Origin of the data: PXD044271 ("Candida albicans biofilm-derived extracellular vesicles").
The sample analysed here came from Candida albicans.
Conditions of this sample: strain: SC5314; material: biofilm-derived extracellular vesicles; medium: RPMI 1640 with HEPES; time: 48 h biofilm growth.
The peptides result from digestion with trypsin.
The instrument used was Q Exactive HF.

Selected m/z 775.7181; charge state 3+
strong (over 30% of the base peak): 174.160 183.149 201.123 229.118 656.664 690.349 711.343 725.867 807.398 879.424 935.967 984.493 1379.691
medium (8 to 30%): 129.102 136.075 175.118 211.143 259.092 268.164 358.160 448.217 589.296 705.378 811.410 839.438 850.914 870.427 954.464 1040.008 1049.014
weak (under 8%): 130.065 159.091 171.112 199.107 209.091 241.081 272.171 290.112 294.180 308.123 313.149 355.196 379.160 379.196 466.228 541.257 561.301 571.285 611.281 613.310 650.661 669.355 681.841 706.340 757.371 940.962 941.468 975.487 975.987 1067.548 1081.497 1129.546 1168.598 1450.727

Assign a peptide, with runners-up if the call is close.
VEEPLGSYAPNTIDKPFYER - 0.99

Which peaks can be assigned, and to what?
136.075 immonium Y; 171.112 internal LG; 175.118 y1; 183.149 internal PL-CO; 201.123 a2; 211.143 internal PL; 229.118 b2; 241.081 internal EE-H2O; 259.092 internal EE; 268.164 internal PLG; 290.112 internal GSY-H2O; 308.123 internal GSY; 313.149 internal PNT; 355.196 internal PLGS; 358.160 b3; 379.160 internal GSYA; 541.257 internal PNTID; 589.296 internal PLGSYA; 656.664 y17(3+); 669.355 internal PNTIDK; 681.841 y11-NH3(2+); 690.349 y11(2+); 711.343 y5; 725.867 y12(2+); 807.398 y13(2+); 839.438 y6; 850.914 y14(2+); 870.427 y15-H2O(2+); 879.424 y15(2+); 935.967 y16(2+); 954.464 y7; 975.487 y17-H2O(2+); 975.987 y17-NH3(2+); 984.493 y17(2+); 1040.008 y18-H2O(2+); 1049.014 y18(2+); 1067.548 y8; 1168.598 y9; 1379.691 y11; 1450.727 y12